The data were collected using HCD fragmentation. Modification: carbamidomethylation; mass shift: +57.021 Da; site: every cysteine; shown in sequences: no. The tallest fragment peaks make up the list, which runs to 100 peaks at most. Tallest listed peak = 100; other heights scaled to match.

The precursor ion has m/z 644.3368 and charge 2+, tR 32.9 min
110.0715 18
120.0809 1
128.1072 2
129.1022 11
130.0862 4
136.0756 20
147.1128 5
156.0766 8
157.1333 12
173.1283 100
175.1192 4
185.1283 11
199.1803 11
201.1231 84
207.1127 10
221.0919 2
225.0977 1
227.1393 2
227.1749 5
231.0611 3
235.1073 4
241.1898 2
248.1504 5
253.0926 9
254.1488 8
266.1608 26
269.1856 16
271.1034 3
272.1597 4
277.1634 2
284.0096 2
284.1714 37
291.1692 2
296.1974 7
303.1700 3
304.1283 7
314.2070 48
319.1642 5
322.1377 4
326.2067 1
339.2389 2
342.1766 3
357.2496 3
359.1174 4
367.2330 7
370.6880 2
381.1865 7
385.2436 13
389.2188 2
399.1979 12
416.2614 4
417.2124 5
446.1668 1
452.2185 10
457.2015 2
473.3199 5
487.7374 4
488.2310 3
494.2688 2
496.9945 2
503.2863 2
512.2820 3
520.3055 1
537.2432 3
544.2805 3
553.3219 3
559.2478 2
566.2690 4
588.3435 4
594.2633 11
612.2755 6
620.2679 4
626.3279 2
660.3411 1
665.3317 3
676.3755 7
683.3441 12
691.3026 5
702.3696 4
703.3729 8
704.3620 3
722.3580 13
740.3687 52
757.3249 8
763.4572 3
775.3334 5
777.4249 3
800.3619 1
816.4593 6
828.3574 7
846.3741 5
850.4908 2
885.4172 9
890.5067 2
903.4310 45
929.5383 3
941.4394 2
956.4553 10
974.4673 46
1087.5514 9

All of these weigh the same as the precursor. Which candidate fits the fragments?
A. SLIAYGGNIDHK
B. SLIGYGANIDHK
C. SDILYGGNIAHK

Option: A; peptide: SLIAYGGNIDHK.

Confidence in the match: 99%
Matched peaks: y1 at 147.1128 | y2 at 284.1714 | y3 at 399.1979 | y4 at 512.2820 | y5 at 626.3279 | y6 at 683.3441 | y6 2+ at 342.1766 | y7 at 740.3687 | y7 2+ at 370.6880 | y8 at 903.4310 | y8 2+ at 452.2185 | y9 at 974.4673 | y9 2+ at 487.7374 | y10 at 1087.5514 | y10 2+ at 544.2805 | b2 at 201.1231 | b3 at 314.2070 | b4 at 385.2436 | y1-H2O at 129.1022 | y1-NH3 at 130.0862 | y2-H2O at 266.1608 | y3-H2O at 381.1865 | y4-H2O at 494.2688 | y6-H2O at 665.3317 | y7-H2O at 722.3580 | y8-H2O at 885.4172 | y9-H2O at 956.4553 | b3-H2O at 296.1974 | b4-H2O at 367.2330 | a2 at 173.1283 | a4 at 357.2496 | int. IA-CO at 157.1333 | int. IA at 185.1283 | int. LI-CO at 199.1803 | int. AY-CO at 207.1127 | int. YG at 221.0919 | int. DH-CO at 225.0977 | int. LI at 227.1749 | int. AY at 235.1073 | int. DH at 253.0926 | H immonium at 110.0715 | Y immonium at 136.0756